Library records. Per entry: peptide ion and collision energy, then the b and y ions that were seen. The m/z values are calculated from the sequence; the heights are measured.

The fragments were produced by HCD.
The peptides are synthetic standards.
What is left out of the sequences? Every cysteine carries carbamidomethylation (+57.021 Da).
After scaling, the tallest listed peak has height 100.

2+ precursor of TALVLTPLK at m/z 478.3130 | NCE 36
147.113 [17][y1] 173.092 [48][b2] 260.197 [10][y2] 286.176 [16][b3] 357.250 [100][y3] 385.245 [2][b4] 458.297 [22][y4] 571.381 [20][y5]
670.450 [19][y6] 783.534 [14][y7] 854.571 [2][y8]

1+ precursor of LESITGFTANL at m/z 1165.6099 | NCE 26
243.134 [20][b2] 246.145 [16][y2] 330.166 [26][b3] 418.230 [20][y4] 544.298 [22][b5] 565.298 [34][y5] 601.319 [52][b6] 622.320 [35][y6]
723.367 [100][y7] 748.388 [39][b7] 836.451 [18][y8] 849.435 [44][b8] 920.472 [39][b9] 923.483 [24][y9] 1034.515 [48][b10]

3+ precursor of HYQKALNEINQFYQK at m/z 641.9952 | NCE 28
147.113 [33][y1] 275.171 [25][y2] 301.130 [33][b2] 371.206 [17][b6++] 429.188 [8][b3] 438.235 [33][y3] 492.749 [33][b8++] 549.291 [25][b9++]
557.283 [8][b4] 585.303 [33][y4] 606.312 [17][b10++] 628.320 [8][b5] 670.341 [33][b11++] 713.362 [17][y5] 741.404 [17][b6] 743.875 [17][b12++]
812.428 [17][y13++] 827.405 [100][y6] 893.960 [33][y14++] 940.489 [42][y7] 1069.531 [17][y8] 1183.574 [17][y9]

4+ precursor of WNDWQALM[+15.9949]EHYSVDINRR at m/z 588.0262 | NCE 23
279.677 [25][y4++] 301.130 [21][b2] 416.156 [12][b3] 479.230 [17][y11+++] 516.924 [21][y12+++] 540.603 [50][y13+++] 583.290 [54][y14+++] 644.823 [8][y10++]
645.316 [38][y15+++] 683.658 [100][y16+++] 718.341 [21][y11++] 721.673 [58][y17+++] 725.662 [8][b17+++] 774.883 [17][y12++] 810.402 [38][y13++] 874.431 [17][y14++]

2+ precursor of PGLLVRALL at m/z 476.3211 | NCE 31
132.102 [5][y1] 155.081 [43][b2] 268.166 [24][b3] 318.713 [3][b6++] 354.232 [7][b7++] 381.250 [4][b4] 410.774 [5][b8++] 472.324 [10][y4]
571.393 [30][y5] 684.477 [51][y6] 707.456 [8][b7] 797.561 [34][y7] 820.540 [7][b8] 854.582 [100][y8]

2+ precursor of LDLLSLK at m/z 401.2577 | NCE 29
147.113 [22][y1] 229.118 [47][b2] 260.197 [22][y2] 342.202 [16][b3] 347.229 [55][y3] 460.313 [36][y4] 542.318 [1][b5] 573.397 [71][y5]
688.424 [100][y6]

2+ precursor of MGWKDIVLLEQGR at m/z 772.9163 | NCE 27
232.140 [4][y2] 360.199 [18][y3] 375.149 [16][b3] 489.242 [24][y4] 503.243 [6][b4] 585.846 [36][y10++] 602.326 [29][y5] 618.270 [28][b5]
678.885 [23][y11++] 707.396 [12][y12++] 715.410 [43][y6] 731.354 [26][b6] 814.478 [48][y7] 830.423 [24][b7] 927.562 [35][y8] 943.507 [10][b8]
1042.589 [100][y9] 1056.591 [11][b9] 1170.684 [19][y10]

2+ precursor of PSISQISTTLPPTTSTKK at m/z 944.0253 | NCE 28
185.092 [6][b2] 298.176 [5][b3] 385.208 [6][b4] 463.287 [5][y4] 513.267 [15][b5] 626.351 [15][b6] 713.383 [17][b7] 762.436 [5][y7]
795.441 [6][y15++] 859.488 [100][y8] 895.499 [6][y17++] 915.478 [5][b9] 972.572 [11][y9] 1028.562 [9][b10] 1073.620 [12][y10] 1174.668 [11][y11]
1261.700 [49][y12] 1374.784 [17][y13] 1502.842 [5][y14] 1589.875 [9][y15]

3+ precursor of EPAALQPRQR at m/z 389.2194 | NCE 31
175.119 [16][y1] 278.669 [10][y4++] 303.178 [4][y2] 342.699 [11][y5++] 399.241 [47][y6++] 434.759 [46][y7++] 470.278 [100][y8++] 518.804 [2][y9++]
684.390 [1][y5]

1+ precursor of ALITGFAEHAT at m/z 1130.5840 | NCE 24
328.162 [28][y3] 456.282 [1][b5] 457.204 [14][y4] 528.241 [15][y5] 603.350 [4][b6] 674.387 [7][b7] 675.310 [5][y6] 732.331 [13][y7]
803.430 [20][b8] 833.379 [17][y8] 940.489 [63][b9] 946.463 [7][y9] 1011.526 [100][b10]

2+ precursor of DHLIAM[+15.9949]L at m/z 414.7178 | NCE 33
132.102 [22][y1] 253.093 [83][b2] 279.137 [6][y2] 350.174 [1][y3] 366.177 [82][b3] 463.258 [7][y4] 479.261 [55][b4] 550.298 [100][b5]
697.334 [6][b6]

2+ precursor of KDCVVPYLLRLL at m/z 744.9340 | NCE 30
244.129 [10][b2] 401.287 [3][y3] 404.160 [6][b3] 503.228 [15][b4] 514.371 [3][y4] 602.297 [36][b5] 622.845 [6][b10++] 627.455 [3][y5]
679.387 [4][b11++] 790.519 [3][y6] 862.413 [1][b7] 887.571 [100][y7] 975.497 [1][b8] 986.640 [23][y8] 1085.708 [6][y9] 1245.739 [7][y10]
1360.766 [8][y11]

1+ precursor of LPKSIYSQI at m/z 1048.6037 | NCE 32
211.144 [19][b2] 260.160 [5][y2] 339.239 [47][b3] 347.193 [9][y3] 426.271 [75][b4] 510.256 [8][y4] 539.355 [61][b5] 702.419 [100][b6]
710.372 [4][y6] 789.451 [48][b7] 838.467 [24][y7] 917.509 [57][b8] 935.520 [52][y8]

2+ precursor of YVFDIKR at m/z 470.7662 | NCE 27
175.119 [5][y1] 263.139 [22][b2] 303.214 [2][y2] 339.700 [22][y5++] 389.235 [10][y6++] 416.298 [10][y3] 525.234 [2][b4] 531.325 [14][y4]
678.393 [100][y5] 777.462 [10][y6]